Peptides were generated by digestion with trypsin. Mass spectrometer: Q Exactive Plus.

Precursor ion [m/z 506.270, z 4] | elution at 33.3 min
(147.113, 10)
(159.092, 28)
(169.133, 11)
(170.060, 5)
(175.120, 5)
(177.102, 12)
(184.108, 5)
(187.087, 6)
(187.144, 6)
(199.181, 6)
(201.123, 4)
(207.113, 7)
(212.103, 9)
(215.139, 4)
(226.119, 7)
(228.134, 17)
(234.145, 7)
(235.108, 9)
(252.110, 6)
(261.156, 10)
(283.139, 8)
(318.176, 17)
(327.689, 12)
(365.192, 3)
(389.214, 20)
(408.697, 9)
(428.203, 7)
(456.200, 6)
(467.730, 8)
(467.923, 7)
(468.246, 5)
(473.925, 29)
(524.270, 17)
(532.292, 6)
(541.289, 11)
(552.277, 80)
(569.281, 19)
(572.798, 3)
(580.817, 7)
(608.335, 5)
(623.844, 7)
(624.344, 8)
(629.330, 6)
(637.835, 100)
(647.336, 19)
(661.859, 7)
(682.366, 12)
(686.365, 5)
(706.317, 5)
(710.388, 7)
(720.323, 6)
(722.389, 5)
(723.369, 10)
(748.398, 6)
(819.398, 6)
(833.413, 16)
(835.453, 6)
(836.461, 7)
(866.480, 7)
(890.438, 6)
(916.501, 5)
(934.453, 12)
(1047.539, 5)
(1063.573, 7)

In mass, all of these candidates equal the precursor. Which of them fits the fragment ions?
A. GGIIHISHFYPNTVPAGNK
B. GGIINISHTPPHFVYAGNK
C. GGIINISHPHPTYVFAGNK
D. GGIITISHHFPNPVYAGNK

(D)

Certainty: 99%
Ions assigned:
* 147.11 = y1
* 184.11 = int. PN-CO
* 187.14 = int. IT-CO
* 201.12 = int. IS
* 207.11 = int. YA-CO
* 212.10 = int. PN
* 215.14 = int. IT
* 228.13 = b3
* 235.11 = int. YA
* 261.16 = y2
* 318.18 = y3
* 389.21 = y4
* 532.29 = b10^2
* 552.28 = y5
* 580.82 = b11^2
* 637.84 = b12^2
* 686.37 = b13^2
* 748.40 = y7
* 916.50 = b9
* 1063.57 = b10